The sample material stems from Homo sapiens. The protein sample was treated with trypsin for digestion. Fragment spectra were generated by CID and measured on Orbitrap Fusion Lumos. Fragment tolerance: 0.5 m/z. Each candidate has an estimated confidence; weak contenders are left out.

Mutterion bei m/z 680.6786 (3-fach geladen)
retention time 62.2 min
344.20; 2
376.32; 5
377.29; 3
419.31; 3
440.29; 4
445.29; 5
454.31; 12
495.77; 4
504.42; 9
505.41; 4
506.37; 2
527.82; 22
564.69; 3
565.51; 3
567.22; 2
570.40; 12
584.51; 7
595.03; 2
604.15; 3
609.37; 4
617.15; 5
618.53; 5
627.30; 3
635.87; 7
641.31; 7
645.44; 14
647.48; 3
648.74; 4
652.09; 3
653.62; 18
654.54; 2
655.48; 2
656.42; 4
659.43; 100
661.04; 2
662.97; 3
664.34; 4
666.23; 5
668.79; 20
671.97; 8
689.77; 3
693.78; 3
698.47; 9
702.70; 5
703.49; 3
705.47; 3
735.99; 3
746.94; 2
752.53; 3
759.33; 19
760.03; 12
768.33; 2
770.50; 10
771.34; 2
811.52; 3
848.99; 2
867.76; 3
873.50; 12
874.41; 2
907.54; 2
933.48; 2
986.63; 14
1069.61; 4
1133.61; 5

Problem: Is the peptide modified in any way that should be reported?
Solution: Yes, this peptide has a TMT 6/10/11-plex tag on the N-terminus and oxidation on M7.

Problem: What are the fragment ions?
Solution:
419.31 y3
645.44 y5
759.33 y6
873.50 y7
986.63 y8
1133.61 y9
635.87 y10++
735.99 y12++
848.99 y14++
344.20 b1
570.40 b3
770.50 b5
907.54 b6
454.31 b6++
527.82 b7++
584.51 b8++
698.47 b10++
746.94 b11++
811.52 b12++
933.48 b14++
771.34 b5 isotope
874.41 y7 isotope

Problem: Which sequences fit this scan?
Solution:
1) [+229.1629]-NPEISHM[+15.9949]LNNPELMR (confidence 99%)

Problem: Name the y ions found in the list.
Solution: y3, y5, y6, y7, y8, y9, y10, y12 and y14.

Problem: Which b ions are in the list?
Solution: b1, b3, b5, b6, b7, b8, b10, b11, b12 and b14.

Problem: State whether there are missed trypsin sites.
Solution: None.

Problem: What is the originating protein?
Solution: Ubiquilin-4 (UBQLN4, Q9NRR5), residues 232 to 246.